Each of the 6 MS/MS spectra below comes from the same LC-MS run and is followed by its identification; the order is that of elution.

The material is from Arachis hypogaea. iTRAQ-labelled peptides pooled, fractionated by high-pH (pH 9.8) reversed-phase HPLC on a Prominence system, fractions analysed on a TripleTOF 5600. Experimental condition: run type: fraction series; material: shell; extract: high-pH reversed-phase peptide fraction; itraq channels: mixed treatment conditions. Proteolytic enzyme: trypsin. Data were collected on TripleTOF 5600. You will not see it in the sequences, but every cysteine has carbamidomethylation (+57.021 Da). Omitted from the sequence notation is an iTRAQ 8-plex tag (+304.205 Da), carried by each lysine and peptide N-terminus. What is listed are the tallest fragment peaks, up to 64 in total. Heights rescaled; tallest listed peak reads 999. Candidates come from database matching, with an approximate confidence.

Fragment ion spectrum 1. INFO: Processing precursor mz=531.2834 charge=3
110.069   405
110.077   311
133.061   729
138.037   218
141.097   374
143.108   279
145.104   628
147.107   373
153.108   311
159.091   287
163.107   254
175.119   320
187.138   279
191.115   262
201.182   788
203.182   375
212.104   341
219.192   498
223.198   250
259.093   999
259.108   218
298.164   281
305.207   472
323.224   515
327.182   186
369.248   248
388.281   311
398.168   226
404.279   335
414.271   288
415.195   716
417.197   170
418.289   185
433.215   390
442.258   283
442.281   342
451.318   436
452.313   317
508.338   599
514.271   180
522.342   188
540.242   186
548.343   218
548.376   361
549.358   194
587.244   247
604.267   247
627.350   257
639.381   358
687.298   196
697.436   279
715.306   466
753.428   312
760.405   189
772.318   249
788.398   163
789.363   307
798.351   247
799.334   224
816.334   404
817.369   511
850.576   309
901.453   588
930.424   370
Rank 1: HPNWNMGK
Posterior probability: 90%
Neutral mass: 1590.828 Da
Annotated peaks: 110.069 imm H, 159.091 imm W, 327.182 b3^2, 414.271 a1, 451.318 y1, 508.338 y2, 639.381 y3, 753.428 y4

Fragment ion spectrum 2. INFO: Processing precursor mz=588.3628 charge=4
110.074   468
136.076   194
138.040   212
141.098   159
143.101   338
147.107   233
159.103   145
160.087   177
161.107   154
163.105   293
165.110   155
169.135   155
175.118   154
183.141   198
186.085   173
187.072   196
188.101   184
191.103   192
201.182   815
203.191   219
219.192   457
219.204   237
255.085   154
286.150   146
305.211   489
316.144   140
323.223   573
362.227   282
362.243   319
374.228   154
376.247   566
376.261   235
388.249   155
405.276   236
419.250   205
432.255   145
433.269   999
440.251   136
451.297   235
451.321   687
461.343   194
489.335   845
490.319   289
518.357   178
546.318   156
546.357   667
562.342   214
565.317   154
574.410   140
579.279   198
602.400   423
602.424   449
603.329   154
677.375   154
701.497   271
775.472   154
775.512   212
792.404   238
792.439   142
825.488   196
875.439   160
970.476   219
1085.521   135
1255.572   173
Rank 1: AILVGEAGQKPVQK
Posterior probability: 90%
Neutral mass: 2349.422 Da
Annotated peaks: 376.247 b1, 388.249 y4^2, 451.321 y1, 461.343 a2, 489.335 b2, 562.342 y2-NH3, 602.424 b3, 701.497 b4, 775.512 y4, 825.488 y10^2

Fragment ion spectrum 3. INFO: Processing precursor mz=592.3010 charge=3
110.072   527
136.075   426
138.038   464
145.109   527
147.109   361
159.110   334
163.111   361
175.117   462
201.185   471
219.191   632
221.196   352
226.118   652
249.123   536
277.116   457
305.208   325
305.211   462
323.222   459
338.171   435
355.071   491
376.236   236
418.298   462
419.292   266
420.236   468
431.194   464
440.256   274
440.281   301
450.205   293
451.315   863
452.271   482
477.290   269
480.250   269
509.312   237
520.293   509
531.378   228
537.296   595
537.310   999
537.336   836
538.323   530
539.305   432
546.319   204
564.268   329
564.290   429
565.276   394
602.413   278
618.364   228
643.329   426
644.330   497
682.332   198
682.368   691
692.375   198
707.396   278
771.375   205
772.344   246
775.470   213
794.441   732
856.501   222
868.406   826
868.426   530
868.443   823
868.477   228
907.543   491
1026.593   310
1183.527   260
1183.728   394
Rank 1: FTEPQPQYSAFR
Posterior probability: 90%
Neutral mass: 1773.881 Da
Annotated peaks: 136.075 imm Y, 175.117 y1, 305.211 whole tag, 452.271 b1, 480.250 y4, 643.329 y5, 682.368 b3, 771.375 y6, 868.426 y7

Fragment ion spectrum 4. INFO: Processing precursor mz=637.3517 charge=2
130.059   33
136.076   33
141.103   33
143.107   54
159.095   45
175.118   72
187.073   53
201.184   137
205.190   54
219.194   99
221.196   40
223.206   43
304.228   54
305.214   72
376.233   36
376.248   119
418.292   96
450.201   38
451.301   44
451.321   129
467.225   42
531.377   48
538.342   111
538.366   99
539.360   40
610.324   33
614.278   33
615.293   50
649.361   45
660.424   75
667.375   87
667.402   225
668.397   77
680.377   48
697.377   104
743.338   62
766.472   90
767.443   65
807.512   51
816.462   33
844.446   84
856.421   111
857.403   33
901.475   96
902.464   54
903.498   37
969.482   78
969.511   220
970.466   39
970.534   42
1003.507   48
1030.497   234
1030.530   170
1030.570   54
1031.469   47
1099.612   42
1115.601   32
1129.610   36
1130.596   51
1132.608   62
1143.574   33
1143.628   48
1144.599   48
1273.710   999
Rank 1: LLEFYER
Posterior probability: 90%
Source protein: NADH dehydrogenase [ubiquinone] iron-sulfur protein 2 (nad7, A0A8F2YV05)
Neutral mass: 1272.689 Da
Annotated peaks: 136.076 imm Y, 175.118 y1, 305.214 whole tag, 418.292 b1, 450.201 y3-NH3, 467.225 y3, 531.377 b2, 660.424 b3, 743.338 y5, 856.421 y6, 1099.612 b6, 1273.710 precursor

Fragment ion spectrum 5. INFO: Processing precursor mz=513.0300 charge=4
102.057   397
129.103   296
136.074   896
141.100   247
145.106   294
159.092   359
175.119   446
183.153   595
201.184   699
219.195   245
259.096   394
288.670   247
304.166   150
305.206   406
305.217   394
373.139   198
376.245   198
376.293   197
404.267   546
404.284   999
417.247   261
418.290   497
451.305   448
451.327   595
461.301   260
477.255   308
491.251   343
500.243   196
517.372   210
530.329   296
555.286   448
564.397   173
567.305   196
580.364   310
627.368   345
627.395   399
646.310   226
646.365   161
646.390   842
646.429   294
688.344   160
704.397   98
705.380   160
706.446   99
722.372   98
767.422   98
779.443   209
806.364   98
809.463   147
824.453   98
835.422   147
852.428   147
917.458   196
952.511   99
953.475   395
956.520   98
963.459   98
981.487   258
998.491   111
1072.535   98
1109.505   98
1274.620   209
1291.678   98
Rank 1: RDEFEQLSLPILER
Posterior probability: 99%
Neutral mass: 2048.091 Da
Annotated peaks: 175.119 y1, 288.670 b2^2, 304.166 y2, 417.247 y3, 491.251 b5^2, 530.329 y4, 555.286 b6^2, 688.344 b3-NH3, 705.380 b3, 835.422 b4-NH3, 981.487 b5, 1291.678 b8-H2O

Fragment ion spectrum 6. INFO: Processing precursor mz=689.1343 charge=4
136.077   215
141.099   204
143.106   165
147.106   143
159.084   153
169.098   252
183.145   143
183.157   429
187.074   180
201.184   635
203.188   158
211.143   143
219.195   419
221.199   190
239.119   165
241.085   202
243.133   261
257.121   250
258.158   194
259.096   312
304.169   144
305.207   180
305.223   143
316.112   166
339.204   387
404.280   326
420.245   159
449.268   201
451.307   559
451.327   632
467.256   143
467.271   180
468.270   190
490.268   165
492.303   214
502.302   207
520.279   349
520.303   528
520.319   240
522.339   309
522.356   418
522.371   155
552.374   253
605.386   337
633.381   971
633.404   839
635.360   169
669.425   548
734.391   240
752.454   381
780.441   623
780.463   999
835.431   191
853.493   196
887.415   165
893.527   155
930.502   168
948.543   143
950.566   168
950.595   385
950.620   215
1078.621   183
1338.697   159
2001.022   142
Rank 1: GSALFIEGEEPIQQPAIFAK
Posterior probability: 90%
Neutral mass: 2752.508 Da
Annotated peaks: 316.112 int EGE, 339.204 int PIQ, 449.268 b2, 451.327 y1, 492.303 a3, 502.302 b3-H2O, 520.303 b3, 522.356 y2, 633.381 b4, 669.425 y3, 780.463 b5, 893.527 b6, 950.595 y6